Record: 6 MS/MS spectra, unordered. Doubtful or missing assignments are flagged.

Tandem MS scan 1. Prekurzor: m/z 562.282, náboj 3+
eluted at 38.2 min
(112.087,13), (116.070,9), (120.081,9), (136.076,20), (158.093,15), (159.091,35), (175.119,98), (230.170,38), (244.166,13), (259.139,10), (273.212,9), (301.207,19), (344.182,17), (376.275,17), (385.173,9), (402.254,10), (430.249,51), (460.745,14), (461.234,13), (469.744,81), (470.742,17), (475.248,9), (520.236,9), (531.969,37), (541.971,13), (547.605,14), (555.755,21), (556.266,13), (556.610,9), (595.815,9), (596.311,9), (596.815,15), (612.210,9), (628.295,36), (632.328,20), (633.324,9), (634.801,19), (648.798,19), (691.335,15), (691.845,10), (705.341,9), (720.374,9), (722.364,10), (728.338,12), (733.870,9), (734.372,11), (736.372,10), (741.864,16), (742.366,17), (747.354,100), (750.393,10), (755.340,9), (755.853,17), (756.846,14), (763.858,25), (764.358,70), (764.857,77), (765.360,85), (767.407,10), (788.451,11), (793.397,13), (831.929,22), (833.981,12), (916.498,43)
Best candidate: [TMT6plex]-AEMADQAAAWLTR and a sodium ion in place of a proton (+21.982 Da), position not fixed by the fragments
Confidence in the match: 90%
Taxon: Homo sapiens
Assignments: {"112.087": "imm(R-17)", "158.093": "y1-17", "159.091": "imm(W)", "175.119": "y1", "230.170": "tag ion", "259.139": "y2-17", "273.212": "a1", "301.207": "b1", "402.254": "a2", "430.249": "b2", "556.610": "p-17^3", "628.295": "y11^2", "632.328": "b4", "916.498": "y8"}

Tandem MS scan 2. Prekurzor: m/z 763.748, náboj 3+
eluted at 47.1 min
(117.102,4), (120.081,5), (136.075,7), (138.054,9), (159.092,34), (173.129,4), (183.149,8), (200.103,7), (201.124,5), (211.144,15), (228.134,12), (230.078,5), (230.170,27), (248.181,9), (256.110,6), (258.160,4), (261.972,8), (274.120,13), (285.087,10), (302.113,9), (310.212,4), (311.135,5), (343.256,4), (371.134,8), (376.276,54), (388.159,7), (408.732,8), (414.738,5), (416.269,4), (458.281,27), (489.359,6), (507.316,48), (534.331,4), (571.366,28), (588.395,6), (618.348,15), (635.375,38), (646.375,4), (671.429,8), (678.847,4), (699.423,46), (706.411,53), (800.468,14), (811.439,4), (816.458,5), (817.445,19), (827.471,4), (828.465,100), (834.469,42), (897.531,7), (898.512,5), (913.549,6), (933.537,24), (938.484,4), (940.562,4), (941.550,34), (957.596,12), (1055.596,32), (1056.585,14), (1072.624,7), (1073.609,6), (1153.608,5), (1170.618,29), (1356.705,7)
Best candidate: [TMT6plex]-LDLQEIN[Deamidated]NWVQAQMK[TMT6plex]
Confidence in the match: 50%
Competing matches: [TMT6plex]-LDLQEINN[Deamidated]WVQAQMK[TMT6plex] - 45%
These differ only in where the modification sits.
Taxon: Homo sapiens
Assignments (top candidate): {"159.092": "imm(W)", "200.103": "int QA", "228.134": "int VQ", "230.078": "int N[Deamidated]N", "230.170": "tag ion", "343.256": "b1", "376.276": "y1", "458.281": "b2", "507.316": "y2", "571.366": "b3", "618.348": "y3-17", "635.375": "y3", "671.429": "a4", "699.423": "b4", "706.411": "y4", "800.468": "a5", "811.439": "b5-17", "817.445": "y5-17", "828.465": "b5", "834.469": "y5", "913.549": "a6", "933.537": "y6", "941.550": "b6", "1056.585": "b7", "1170.618": "b8", "1356.705": "b9"}

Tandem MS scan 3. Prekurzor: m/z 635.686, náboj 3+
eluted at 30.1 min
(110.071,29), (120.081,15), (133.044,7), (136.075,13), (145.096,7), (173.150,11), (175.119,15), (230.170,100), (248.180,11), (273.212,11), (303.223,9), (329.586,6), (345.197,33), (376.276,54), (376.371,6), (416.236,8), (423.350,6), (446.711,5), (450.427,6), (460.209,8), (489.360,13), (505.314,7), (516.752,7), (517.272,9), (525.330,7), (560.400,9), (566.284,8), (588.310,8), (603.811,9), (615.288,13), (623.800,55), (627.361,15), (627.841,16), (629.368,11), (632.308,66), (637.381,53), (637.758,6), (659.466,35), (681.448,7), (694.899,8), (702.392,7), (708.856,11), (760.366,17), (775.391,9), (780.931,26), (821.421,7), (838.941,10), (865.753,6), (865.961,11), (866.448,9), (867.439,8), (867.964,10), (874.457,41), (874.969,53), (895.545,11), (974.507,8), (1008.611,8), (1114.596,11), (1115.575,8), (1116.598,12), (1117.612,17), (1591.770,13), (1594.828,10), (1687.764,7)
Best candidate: [TMT6plex]-DATDQHIVDVALK[TMT6plex] with a sodium ion in place of a proton (+21.982 Da) (unlocalised)
Confidence in the match: 90%
Taxon: Homo sapiens
Assignments: {"110.071": "imm(H)", "230.170": "tag ion", "345.197": "b1", "376.276": "y1", "416.236": "b2", "489.360": "y2", "517.272": "b3", "560.400": "y3", "615.288": "b9-17^2", "623.800": "b9^2", "632.308": "b4", "637.381": "y9^2", "659.466": "y4", "694.899": "y10^2", "708.856": "b11^2", "760.366": "b5", "780.931": "y12^2", "895.545": "y6", "1008.611": "y7"}

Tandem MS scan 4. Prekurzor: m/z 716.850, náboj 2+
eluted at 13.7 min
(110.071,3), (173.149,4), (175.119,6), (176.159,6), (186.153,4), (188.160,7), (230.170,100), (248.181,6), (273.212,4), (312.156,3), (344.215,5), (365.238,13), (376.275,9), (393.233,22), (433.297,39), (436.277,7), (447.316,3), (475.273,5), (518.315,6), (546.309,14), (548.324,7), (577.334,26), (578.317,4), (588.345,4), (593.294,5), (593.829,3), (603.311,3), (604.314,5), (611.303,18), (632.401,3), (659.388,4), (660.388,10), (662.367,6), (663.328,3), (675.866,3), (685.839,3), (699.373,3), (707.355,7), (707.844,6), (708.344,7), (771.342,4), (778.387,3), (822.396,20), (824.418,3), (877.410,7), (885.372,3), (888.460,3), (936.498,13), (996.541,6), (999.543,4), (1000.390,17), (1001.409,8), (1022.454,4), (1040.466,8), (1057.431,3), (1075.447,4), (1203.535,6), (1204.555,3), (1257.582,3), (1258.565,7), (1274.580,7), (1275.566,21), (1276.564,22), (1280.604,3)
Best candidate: [TMT6plex]-YW[Dioxidation]C[Carbamidomethyl]NDGK[TMT6plex]
Confidence in the match: 90%
Elemental formula: C57[13C]8H95N13[15N]2O19S
Taxon: Homo sapiens
Assignments: {"230.170": "tag ion", "365.238": "a1", "376.275": "y1", "393.233": "b1", "433.297": "y2", "548.324": "y3", "593.294": "b2-18", "611.303": "b2", "662.367": "y4", "707.844": "p-18^2", "708.344": "p-17^2", "822.396": "y5", "885.372": "b4", "1022.454": "y6-18", "1040.466": "y6", "1057.431": "b6"}

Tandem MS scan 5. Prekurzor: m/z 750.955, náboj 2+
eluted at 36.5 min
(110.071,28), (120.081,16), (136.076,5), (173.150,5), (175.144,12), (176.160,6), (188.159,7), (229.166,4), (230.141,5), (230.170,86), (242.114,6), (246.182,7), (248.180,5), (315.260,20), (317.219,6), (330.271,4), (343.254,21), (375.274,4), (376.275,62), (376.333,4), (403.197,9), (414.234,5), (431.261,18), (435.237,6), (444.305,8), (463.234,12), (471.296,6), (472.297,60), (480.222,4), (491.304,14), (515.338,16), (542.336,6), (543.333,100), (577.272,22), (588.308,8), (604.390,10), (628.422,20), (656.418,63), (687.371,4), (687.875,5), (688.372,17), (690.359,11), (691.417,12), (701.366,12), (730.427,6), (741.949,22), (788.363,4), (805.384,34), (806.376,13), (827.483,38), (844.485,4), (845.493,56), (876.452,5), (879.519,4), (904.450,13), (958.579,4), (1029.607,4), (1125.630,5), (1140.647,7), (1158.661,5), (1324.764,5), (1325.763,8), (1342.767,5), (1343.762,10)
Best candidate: [TMT6plex]-IEAIP[Oxidation]QIDK[TMT6plex]
Confidence in the match: 70%
Competing matches: other - 30%
Assignments: {"230.170": "tag ion", "242.114": "int P[Oxidation]Q", "315.260": "a1", "343.254": "b1", "376.275": "y1", "444.305": "a2", "472.297": "b2", "491.304": "y2", "515.338": "a3", "543.333": "b3", "604.390": "y3", "628.422": "a4", "656.418": "b4", "741.949": "p-18^2", "827.483": "y5-18", "845.493": "y5", "879.519": "b6-18", "958.579": "y6", "1029.607": "y7", "1125.630": "b8", "1140.647": "y8-18", "1158.661": "y8"}

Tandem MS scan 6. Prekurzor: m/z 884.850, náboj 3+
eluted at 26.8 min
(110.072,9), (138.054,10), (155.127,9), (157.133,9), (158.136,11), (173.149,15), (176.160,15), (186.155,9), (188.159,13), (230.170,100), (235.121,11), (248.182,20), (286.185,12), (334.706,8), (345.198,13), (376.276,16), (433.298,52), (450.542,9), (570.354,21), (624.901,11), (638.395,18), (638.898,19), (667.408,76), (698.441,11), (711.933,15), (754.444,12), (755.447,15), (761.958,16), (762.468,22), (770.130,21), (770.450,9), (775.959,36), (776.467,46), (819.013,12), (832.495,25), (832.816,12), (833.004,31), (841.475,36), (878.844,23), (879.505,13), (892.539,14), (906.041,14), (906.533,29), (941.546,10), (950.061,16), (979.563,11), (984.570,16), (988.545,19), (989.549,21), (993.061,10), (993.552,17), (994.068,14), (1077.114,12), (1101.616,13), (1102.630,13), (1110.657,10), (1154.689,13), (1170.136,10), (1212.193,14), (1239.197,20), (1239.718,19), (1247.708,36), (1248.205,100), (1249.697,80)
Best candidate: [TMT6plex]-DK[TMT6plex]SK[TMT6plex]EFQLFSSPHGK[TMT6plex] via the M+1 peak
Confidence in the match: 99%
Elemental formula: C110[13C]16H199N25[15N]4O32
Taxon: Homo sapiens
Assignments: {"110.072": "imm(H)", "230.170": "tag ion", "345.198": "b1", "376.276": "y1", "433.298": "y2", "570.354": "y3", "638.395": "b5^2", "638.898": "b5^2+i", "667.408": "y4", "711.933": "b6^2", "754.444": "y5", "755.447": "y5+i", "775.959": "b7^2", "776.467": "b7^2+i", "832.495": "b8^2", "833.004": "b8^2+i", "841.475": "y6", "878.844": "p-17^3", "906.041": "b9^2", "984.570": "b11-17^2", "988.545": "y7", "989.549": "y7+i", "993.061": "b11^2", "1101.616": "y8"}

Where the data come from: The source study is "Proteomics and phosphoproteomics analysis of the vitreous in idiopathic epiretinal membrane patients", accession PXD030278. In terms of species, the sample is from Homo sapiens. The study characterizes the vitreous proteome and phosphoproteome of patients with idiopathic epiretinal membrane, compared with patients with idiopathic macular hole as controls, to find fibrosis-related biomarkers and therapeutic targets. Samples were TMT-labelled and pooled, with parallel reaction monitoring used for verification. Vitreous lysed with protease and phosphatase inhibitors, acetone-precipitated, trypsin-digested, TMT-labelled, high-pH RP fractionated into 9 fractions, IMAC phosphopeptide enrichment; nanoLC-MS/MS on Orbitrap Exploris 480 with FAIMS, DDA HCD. Digestion of the proteins employed trypsin. Instrument: Orbitrap Exploris 480, HCD.